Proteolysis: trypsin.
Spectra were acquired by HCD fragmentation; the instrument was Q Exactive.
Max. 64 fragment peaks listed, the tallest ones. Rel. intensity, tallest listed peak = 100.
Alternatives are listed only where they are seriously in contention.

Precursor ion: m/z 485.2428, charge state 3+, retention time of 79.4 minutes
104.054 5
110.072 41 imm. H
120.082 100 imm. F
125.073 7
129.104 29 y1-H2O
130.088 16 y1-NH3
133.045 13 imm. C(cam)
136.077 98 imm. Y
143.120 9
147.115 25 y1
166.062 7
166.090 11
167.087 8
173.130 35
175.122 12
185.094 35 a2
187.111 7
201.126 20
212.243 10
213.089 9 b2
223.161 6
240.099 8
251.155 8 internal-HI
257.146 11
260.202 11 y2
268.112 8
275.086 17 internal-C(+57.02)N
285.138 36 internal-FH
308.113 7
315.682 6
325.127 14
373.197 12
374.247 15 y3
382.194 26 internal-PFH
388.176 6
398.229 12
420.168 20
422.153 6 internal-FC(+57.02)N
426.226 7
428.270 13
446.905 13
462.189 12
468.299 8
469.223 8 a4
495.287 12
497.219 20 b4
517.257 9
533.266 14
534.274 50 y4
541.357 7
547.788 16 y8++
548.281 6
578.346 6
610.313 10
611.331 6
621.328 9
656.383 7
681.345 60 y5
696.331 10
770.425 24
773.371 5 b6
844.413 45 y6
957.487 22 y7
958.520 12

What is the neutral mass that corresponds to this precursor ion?
Take the m/z, subtract 1.00728, multiply what remains by 3, and you get 1452.707 Da.

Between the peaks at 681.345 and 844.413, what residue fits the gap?
Spacing 163.068 -> tyrosine (Y), residue mass 163.063.

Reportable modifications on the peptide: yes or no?
Yes, as follows: carbamidomethylation on C8.

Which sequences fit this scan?
DPFHIYFC(+57.02)NLK - 0.99

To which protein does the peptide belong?
tRNA methyltransferase 10 homolog C (TRMT10C, Q7L0Y3), residues 239 to 249.

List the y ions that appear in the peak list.
y1, y2, y3, y4, y5, y6, y7 and y8.

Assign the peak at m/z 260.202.
The peak at m/z 260.202 belongs to y2, i.e. the last 2 residues (LK), charge 1+.